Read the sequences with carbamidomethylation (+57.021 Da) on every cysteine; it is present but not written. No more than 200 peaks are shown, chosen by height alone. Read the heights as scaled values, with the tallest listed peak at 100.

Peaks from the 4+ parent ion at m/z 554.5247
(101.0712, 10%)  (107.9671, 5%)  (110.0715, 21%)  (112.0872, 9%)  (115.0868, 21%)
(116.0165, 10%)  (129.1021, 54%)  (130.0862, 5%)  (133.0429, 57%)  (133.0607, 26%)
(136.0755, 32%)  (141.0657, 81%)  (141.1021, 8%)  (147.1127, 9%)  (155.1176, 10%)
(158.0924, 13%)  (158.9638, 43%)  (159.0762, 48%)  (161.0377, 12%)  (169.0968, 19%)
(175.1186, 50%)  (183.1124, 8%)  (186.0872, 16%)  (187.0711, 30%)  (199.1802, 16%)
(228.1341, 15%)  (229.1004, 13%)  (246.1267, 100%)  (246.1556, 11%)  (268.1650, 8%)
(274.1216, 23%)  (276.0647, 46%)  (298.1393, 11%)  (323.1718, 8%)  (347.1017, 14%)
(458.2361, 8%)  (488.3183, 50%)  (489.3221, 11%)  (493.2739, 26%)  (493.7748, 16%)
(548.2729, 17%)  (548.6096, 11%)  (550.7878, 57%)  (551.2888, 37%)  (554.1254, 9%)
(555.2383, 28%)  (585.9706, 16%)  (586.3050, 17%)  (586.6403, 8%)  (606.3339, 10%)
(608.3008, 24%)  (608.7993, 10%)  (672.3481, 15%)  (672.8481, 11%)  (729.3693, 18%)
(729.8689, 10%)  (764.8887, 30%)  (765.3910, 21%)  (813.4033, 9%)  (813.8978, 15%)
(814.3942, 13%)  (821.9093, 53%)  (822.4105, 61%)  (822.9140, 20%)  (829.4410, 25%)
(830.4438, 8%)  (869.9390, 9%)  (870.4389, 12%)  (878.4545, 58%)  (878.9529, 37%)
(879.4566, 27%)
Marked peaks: y1 at 175.1186; y4 at 488.3183; y7 at 829.4410; y8^2 at 493.2739; y9^2 at 550.7878; y10^2 at 608.3008; y11^2 at 672.3481; y12^2 at 729.3693; y13^2 at 764.8887; y14^2 at 821.9093; y14^3 at 548.2729; y15^2 at 878.4545; y15^3 at 585.9706; b2 at 187.0711; b3 at 347.1017; y1-17 at 158.0924; y14-17^2 at 813.4033; y15-17^2 at 869.9390; a2 at 159.0762; int. NA at 186.0872; int. IN at 228.1341; int. CI-28 at 246.1267; int. CI at 274.1216; int. DC at 276.0647; imm. R-17 at 112.0872; imm. C(cam) at 133.0429; y4 iso1 at 489.3221; y8^2 iso1 at 493.7748; y14^3 iso1 at 548.6096; y9^2 iso1 at 551.2888; y15^3 iso1 at 586.3050; y15^3 iso2 at 586.6403; y10^2 iso1 at 608.7993; y11^2 iso1 at 672.8481; y12^2 iso1 at 729.8689; y13^2 iso1 at 765.3910; y14-17^2 iso1 at 813.8978; y14-17^2 iso2 at 814.3942; y14^2 iso1 at 822.4105; y14^2 iso2 at 822.9140; y7 iso1 at 830.4438; y15-17^2 iso1 at 870.4389; y15^2 iso1 at 878.9529; y15^2 iso2 at 879.4566
Sequence: ADCIINANKDDRPEDLSLR - 0.99
Modified residues: only the fixed ones
Theoretical neutral mass: 2214.0699 Da
Mass error: -0.1 ppm
Share of listed intensity explained: 70%
Backbone bonds with an ion: 13 of 18
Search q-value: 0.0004
Protein: Afamin (Afm, P36953)
Measured neutral mass: 2214.070 Da
Order not fixed by the main ion series: A1-D2, P13-D15, L16-L18

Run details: Species: Rattus norvegicus. Conditions of this sample: method: nanoLC-MS/MS, data-dependent acquisition, label-free. The protein sample was treated with trypsin for digestion.